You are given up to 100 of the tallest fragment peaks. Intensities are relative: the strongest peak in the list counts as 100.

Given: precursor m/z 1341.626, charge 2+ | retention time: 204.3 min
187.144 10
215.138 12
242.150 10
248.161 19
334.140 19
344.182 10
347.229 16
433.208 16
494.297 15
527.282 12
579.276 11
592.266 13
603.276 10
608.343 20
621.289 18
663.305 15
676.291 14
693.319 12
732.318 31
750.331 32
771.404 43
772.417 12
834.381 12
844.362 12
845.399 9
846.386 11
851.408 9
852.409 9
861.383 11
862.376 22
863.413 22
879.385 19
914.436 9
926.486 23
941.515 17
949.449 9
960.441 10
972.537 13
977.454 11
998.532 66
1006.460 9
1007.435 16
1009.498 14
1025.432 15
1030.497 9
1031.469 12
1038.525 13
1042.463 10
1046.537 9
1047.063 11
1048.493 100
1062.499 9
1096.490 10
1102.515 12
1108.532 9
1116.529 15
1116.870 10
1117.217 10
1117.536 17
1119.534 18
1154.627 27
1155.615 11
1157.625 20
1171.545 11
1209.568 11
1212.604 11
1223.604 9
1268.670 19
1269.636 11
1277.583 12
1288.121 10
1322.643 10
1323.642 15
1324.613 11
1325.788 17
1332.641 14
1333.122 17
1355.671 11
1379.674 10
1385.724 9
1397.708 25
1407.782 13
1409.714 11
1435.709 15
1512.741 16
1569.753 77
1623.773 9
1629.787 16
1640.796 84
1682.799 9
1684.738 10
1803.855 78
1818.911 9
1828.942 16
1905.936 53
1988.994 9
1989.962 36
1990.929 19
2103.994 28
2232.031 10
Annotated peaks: 248.16: y2 +TK | 347.23: y3 +V | 494.30: y4 +F | 608.34: y5 +N | 771.40: y6 +Y | 941.52: y8 +GI | 998.53: y9 +G | 1154.63: y11 +GV | 1268.67: y12 +N | 1397.71: y13 +E | 1512.74: y14 +D | 1569.75: y15 +G | 1640.80: y16 +A | 1803.86: y17 +Y | 1989.96: y18 +W | 2103.99: y19 +N | 2232.03: y20 +Q | 1116.53: y20(2+) | 579.28: b5 | 693.32: b6 +N | 879.39: b7 +W | 1042.46: b8 +Y | 1684.74: b15 | 1379.67: y13-18 | 1623.77: y16-17 | 334.14: b3-18 | 433.21: b4-18 | 676.29: b6-17 | 861.38: b7-18 | 862.38: b7-17 | 1025.43: b8-17 | 1096.49: b9-17 | 851.41: a7 | 1332.64: parent-18(2+) | 1333.12: parent-17(2+) | 772.42: y6 M+1 | 852.41: a7 M+1 | 1155.62: y11 M+1
Peptide candidates:
* YSTVQNWYAGDENGVGGIYNFVTK: 99%
Modifications: none; Elemental formula: C122H172N30O39

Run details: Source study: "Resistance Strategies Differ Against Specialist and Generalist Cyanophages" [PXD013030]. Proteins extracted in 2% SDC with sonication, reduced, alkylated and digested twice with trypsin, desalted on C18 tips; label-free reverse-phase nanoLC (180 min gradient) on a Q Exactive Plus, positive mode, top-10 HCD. The sample: organism: Synechococcus; treatment: cyanophage infection. Enzyme used for proteolysis: trypsin. Method used for fragmentation: HCD.